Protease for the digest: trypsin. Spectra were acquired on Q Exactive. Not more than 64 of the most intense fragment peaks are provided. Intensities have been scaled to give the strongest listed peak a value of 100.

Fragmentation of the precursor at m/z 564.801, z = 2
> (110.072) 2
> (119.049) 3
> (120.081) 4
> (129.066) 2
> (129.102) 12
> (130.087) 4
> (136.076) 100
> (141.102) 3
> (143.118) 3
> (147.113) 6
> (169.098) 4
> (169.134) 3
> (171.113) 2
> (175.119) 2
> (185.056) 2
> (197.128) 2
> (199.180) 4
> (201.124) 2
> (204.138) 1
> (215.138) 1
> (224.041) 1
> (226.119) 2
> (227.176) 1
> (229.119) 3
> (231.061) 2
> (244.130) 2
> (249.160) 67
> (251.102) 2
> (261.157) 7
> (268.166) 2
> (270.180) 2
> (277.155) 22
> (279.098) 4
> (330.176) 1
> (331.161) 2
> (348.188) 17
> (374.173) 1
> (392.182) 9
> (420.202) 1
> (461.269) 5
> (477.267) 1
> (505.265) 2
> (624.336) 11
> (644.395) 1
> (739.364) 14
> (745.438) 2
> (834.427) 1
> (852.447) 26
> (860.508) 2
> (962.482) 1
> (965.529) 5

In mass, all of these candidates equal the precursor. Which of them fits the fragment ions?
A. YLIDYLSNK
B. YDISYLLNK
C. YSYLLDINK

A - YLIDYLSNK. Matches among the b and y ions: 10 for A, 5 for B and 4 for C.

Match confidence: near certain
Fragment assignments: Y immonium (136.076) | a2 (249.160) | y7 (852.447) | b2 (277.155) | y3 (348.188) | y6 (739.364) | y1-18 (129.102) | y5 (624.336) | internal-IDY (392.182) | y2 (261.157) | y1 (147.113) | y8 (965.529) | y4 (461.269) | y1-17 (130.087) | internal-DY (279.098) | internal-LI-28 (199.180) | internal-ID (229.119) | internal-DY-28 (251.102) | internal-LS (201.124) | b4 (505.265) | y3-17 (331.161) | y2-17 (244.130) | y3-18 (330.176) | internal-LI (227.176)